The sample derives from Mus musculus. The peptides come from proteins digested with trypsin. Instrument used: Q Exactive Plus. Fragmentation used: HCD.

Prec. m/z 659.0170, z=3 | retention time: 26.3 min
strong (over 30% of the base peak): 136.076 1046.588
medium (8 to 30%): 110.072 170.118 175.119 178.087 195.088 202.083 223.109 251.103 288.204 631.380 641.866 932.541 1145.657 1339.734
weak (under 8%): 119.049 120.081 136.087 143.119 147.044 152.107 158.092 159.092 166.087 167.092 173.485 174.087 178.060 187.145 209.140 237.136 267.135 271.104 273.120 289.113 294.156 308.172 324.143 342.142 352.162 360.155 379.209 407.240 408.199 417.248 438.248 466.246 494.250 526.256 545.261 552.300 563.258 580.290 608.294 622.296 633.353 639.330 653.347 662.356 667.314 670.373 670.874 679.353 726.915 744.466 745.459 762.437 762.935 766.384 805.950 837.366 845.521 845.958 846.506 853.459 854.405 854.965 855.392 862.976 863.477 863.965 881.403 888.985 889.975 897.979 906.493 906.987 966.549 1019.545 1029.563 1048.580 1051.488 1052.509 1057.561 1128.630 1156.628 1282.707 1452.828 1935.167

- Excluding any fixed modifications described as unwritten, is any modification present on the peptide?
  Yes, modified as follows: hydroxyisobutyrylation on K14.

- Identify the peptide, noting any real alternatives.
  * YSNSALGHVNSTIK(+86.04)ELR, probability 90%

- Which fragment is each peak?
  - imm H, 110.072
- imm Y, 136.076
- y1-NH3, 158.092
- int. GH-CO, 167.092
- int. SN-CO, 174.087
- y1, 175.119
- int. GH, 195.088
- int. SN, 202.083
- int. HV-CO, 209.140
- a2, 223.109
- int. HV, 237.136
- b2, 251.103
- int. SNS-H2O, 271.104
- int. NSA, 273.120
- y2, 288.204
- int. SNS, 289.113
- int. GHV, 294.156
- int. LGH, 308.172
- int. SNSA, 360.155
- int. ALGH, 379.209
- int. LGHV, 407.240
- int. GHVN, 408.199
- y3, 417.248
- y4, 631.380
- y10-NH3++, 633.353
- y10++, 641.866
- precursor-NH3+++, 653.347
- y11++, 670.373
- y11++ isotope, 670.874
- y12++, 726.915
- y5, 744.466
- y13++, 762.437
- y13++ isotope, 762.935
- y14++, 805.950
- y6, 845.521
- y15++, 862.976
- y15++ isotope, 863.477
- y16-NH3++, 897.979
- y16++, 906.493
- y16++ isotope, 906.987
- y7, 932.541
- y8-NH3, 1029.563
- y8, 1046.588
- y9-NH3, 1128.630
- y9, 1145.657
- y10, 1282.707
- y11, 1339.734
- y12, 1452.828

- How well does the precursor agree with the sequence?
  Referenced to the computed m/z of 659.0130, the error is +6.1 ppm.